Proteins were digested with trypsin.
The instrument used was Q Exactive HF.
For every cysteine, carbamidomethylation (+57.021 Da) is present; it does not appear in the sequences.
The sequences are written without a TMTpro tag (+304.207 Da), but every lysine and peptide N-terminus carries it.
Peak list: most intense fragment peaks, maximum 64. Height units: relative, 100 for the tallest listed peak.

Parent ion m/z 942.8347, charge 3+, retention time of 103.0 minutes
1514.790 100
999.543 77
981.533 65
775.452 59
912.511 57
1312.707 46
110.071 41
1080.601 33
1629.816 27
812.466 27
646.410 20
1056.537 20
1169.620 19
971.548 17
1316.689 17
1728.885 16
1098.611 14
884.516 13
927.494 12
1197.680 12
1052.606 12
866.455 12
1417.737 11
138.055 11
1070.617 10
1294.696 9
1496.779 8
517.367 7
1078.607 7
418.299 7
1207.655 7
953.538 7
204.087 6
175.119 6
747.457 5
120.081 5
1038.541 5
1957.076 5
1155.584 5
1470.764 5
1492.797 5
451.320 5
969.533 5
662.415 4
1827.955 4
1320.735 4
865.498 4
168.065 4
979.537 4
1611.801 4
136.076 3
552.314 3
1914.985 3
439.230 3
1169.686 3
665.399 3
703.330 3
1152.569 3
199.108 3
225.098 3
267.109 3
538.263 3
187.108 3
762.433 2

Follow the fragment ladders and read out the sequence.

The precursor has m/z 942.8347 and charge 3+, which gives a neutral mass of 2825.482 Da.

Reading the y ions from the C-terminus, with water plus a proton (19.018) as the start:
y1 175.119: +156.101 = R
y3 439.230: +264.111 = a gap consistent with T + Y
y4 552.314: +113.084 = L/I
y5 665.399: +113.085 = L/I
y6 812.466: +147.067 = F
y7 927.494: +115.028 = D
y8 1056.537: +129.043 = E
y9 1169.620: +113.083 = L/I
y10 1316.689: +147.069 = F
y11 1417.737: +101.048 = T
y12 1514.790: +97.053 = P
y13 1629.816: +115.026 = D
y14 1728.885: +99.069 = V
y15 1827.955: +99.070 = V
y16 1914.985: +87.030 = S
Subtract the last y ion from the whole peptide (MH+): 911.50 = unidentified residues

b ions, from the N-terminus, starting at a proton (1.007):
b1 418.299: +417.292 = L/I with the terminal +304.21
b2 517.367: +99.068 = V
b3 646.410: +129.043 = E
b4 775.452: +129.042 = E
b5 912.511: +137.059 = H
b6 999.543: +87.032 = S
b7 1098.611: +99.068 = V
b8 1197.680: +99.069 = V
b9 1312.707: +115.027 = D

From these steps alone: LVEEHSVVDPTFLEDFLL<gap 264.111>R. Each L may be isoleucine.

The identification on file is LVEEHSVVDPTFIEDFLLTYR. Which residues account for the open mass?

264.111 Da is TY, whose residues add up to 264.111.
The whole peptide comes to 2825.481 Da, against 2825.482 measured.

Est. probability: 99%
Interpreted peaks:
175.119 → y1
439.230 → y3
552.314 → y4
665.399 → y5
812.466 → y6
927.494 → y7
1056.537 → y8
1169.620 → y9
1316.689 → y10
1417.737 → y11
1514.790 → y12
1629.816 → y13
1728.885 → y14
1827.955 → y15
1914.985 → y16
418.299 → b1
517.367 → b2
646.410 → b3
775.452 → b4
912.511 → b5
999.543 → b6
1098.611 → b7
1197.680 → b8
1312.707 → b9
1496.779 → y12-H2O
1611.801 → y13-H2O
981.533 → b6-H2O
1080.601 → b7-H2O
1294.696 → b9-H2O
1492.797 → b11-H2O
747.457 → a4
884.516 → a5
971.548 → a6
1070.617 → a7
1169.686 → a8
187.108 → internal SV
199.108 → internal PT
225.098 → internal HS
267.109 → internal EH
703.330 → internal PTFIED
110.071 → Imm-H
120.081 → Imm-F
136.076 → Imm-Y